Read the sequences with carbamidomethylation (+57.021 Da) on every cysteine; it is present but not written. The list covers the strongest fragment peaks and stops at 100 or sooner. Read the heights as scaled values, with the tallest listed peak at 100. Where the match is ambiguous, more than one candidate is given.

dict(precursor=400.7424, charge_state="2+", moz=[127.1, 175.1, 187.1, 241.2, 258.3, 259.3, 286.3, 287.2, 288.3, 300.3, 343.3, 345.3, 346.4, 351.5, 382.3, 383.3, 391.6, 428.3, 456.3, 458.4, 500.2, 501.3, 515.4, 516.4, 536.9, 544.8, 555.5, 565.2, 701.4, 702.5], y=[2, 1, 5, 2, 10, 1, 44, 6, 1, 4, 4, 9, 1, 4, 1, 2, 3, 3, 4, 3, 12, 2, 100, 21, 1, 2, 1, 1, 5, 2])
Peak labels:
- a2, 258.3
- b2, 286.3
- b3, 343.3
- y3, 345.3
- y6++, 351.5
- a4, 428.3
- b4, 456.3
- y4, 458.4
- y5, 515.4
- y5 13C, 516.4
- y6, 701.4
- y6 13C, 702.5
Best candidate: VWGIGLR [almost certain]
Modifications: none
Chemical formula: C38H61N11O8
Error: -0.3 ppm
Intensity explained: 81%
Bonds covered: 4 of 6
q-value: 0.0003
Precursor neutral mass: 799.470 Da
Order not shown by the fragments: G5-R7

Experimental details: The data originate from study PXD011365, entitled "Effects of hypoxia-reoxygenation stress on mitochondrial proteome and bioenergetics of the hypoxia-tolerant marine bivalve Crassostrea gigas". The specimen is from Magallana gigas. Peptides were generated by digestion with trypsin. Expect fragment mass errors of up to 0.5 m/z.